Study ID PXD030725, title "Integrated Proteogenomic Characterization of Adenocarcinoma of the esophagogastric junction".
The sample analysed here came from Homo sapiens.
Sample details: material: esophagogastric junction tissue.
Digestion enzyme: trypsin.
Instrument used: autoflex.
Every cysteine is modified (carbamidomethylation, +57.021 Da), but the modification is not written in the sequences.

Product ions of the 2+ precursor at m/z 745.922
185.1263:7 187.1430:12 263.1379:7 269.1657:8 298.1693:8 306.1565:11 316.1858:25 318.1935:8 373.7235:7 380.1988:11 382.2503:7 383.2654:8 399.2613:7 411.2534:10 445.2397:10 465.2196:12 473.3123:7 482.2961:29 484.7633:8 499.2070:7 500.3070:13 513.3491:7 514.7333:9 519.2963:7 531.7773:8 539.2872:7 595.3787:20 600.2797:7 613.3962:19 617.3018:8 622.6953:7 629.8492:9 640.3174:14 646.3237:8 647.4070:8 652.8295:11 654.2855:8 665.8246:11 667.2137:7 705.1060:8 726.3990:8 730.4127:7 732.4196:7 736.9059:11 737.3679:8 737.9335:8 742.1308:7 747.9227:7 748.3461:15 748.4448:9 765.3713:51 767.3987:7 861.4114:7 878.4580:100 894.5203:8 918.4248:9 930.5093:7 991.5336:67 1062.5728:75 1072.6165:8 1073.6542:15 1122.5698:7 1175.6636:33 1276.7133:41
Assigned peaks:
187.1430  a2
306.1565  y2
316.1858  b3
399.2613  LTLA internal
411.2534  b4-H2O
482.2961  b5-H2O
500.3070  b5
595.3787  b6-H2O
613.3962  b6
629.8492  y10-H2O^2
736.9059  precursor-H2O^2
748.3461  y5-NH3
765.3713  y5
878.4580  y6
991.5336  y7
1062.5728  y8
1072.6165  b9
1175.6636  y9
1276.7133  y10
Ranking:
  TLTLALIW(diox)QLMR (good)
Share of listed intensity explained: 60%
Backbone bonds with an ion: 8 of 11
Precursor neutral mass: 1489.829 Da